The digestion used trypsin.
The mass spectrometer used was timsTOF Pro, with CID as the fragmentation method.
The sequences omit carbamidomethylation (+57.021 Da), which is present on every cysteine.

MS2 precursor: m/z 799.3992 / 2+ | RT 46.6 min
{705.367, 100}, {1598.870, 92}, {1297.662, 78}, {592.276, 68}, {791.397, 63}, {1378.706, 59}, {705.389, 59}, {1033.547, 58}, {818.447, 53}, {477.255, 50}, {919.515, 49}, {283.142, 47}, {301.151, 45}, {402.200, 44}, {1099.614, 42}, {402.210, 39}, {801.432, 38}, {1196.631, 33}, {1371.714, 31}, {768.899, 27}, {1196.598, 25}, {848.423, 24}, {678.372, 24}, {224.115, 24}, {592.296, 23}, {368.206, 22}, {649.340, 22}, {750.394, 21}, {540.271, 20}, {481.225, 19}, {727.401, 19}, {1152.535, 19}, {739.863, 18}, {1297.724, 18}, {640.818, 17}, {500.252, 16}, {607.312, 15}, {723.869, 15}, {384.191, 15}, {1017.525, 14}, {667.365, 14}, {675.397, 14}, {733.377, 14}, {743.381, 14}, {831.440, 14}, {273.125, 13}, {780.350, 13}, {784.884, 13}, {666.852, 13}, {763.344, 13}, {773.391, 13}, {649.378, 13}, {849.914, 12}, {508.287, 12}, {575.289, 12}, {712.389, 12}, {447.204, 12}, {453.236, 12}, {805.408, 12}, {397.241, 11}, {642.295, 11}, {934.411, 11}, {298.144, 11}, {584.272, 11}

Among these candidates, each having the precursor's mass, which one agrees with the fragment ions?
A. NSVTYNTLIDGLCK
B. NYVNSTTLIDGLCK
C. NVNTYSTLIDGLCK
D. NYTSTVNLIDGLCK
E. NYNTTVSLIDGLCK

A
b and y ions with a match: 10 for A, 5 for B, 5 for C, 5 for D and 6 for E.

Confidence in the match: very strong, 99%
Ion assignments: {"477.255": "y4", "592.276": "y5", "705.367": "y6", "818.447": "y7", "1033.547": "y9", "1196.598": "y10", "1297.662": "y11", "301.151": "b3", "402.200": "b4", "780.350": "b7", "801.432": "y7-NH3", "640.818": "y11-NH3²⁺", "1378.706": "y12-H2O", "733.377": "y13-H2O²⁺", "283.142": "b3-H2O", "384.191": "b4-H2O"}